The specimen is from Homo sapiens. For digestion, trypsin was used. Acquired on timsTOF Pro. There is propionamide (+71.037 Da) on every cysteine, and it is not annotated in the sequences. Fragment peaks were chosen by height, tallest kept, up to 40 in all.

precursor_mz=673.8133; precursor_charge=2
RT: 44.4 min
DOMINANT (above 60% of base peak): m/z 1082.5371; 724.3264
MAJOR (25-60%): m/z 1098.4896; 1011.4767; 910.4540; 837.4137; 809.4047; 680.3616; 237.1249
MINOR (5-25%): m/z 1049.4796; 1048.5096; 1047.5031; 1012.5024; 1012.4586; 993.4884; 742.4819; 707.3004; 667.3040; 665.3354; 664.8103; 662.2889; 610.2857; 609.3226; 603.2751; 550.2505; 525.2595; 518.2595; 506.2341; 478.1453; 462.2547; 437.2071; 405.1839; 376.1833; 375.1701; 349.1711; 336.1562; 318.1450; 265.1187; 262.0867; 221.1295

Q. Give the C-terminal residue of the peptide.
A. Lysine (K)

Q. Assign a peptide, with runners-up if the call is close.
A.
1) TFSCLGGSDNFK - 0.99

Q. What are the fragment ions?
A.
  221.1295 a2
  318.1450 b3-H2O
  336.1562 b3
  375.1701 int SCL
  506.2341 y9 2+
  610.2857 y5
  662.2889 b6-H2O
  664.8103 p-H2O 2+
  667.3040 y6
  707.3004 y7-NH3
  724.3264 y7
  837.4137 y8
  1098.4896 y10

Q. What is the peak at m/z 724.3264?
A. The peak at m/z 724.3264 belongs to y7, i.e. the last 7 residues (GGSDNFK), charge 1+.

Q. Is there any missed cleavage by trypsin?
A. No, none.

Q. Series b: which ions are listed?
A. b3.